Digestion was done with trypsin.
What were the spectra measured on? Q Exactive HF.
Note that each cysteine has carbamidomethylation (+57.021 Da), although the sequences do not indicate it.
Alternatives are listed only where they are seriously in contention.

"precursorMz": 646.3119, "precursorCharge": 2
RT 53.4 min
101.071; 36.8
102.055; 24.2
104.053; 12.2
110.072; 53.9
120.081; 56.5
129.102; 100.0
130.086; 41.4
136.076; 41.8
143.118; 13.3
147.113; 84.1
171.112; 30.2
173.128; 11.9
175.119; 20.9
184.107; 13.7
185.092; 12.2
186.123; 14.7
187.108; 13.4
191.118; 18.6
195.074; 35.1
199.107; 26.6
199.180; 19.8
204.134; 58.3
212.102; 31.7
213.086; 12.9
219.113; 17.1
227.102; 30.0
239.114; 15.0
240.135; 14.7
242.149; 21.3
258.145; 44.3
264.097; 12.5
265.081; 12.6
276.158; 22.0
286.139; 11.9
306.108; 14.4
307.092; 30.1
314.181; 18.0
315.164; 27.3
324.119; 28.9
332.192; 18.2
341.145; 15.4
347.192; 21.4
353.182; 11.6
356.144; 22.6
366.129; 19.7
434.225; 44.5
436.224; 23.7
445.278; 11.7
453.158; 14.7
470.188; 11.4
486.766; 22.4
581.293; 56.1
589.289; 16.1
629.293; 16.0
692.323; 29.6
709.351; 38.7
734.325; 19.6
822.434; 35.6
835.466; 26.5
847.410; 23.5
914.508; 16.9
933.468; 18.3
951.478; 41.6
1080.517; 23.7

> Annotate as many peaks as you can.
129.10 y1-H2O; 147.11 y1; 120.08 F immonium; 581.29 y5; 434.23 y4; 258.15 y2-H2O; 951.48 y8; 130.09 y1-NH3; 709.35 y6; 101.07 Q immonium; 822.43 y7; 195.07 b2-NH3; 212.10 b2; 227.10 PE internal; 692.32 y6-NH3; 324.12 b3-NH3; 199.11 PE-CO internal; 102.06 E immonium; 1080.52 y9; 356.14 PEE internal; 276.16 y2; 347.19 y3; 242.15 LQ internal; 933.47 y8-H2O; 589.29 y10^2; 341.15 b3; 453.16 b4-NH3; 184.11 a2; 470.19 b4

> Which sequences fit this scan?
NPEELQFSAEK, 0.99
Probable second peptide in the scan: FATHGGYLLQGK [z=2] - 204.13 y2; 219.11 b2; 332.19 y3; 445.28 y4; 734.33 b7; 835.47 y8; 847.41 b8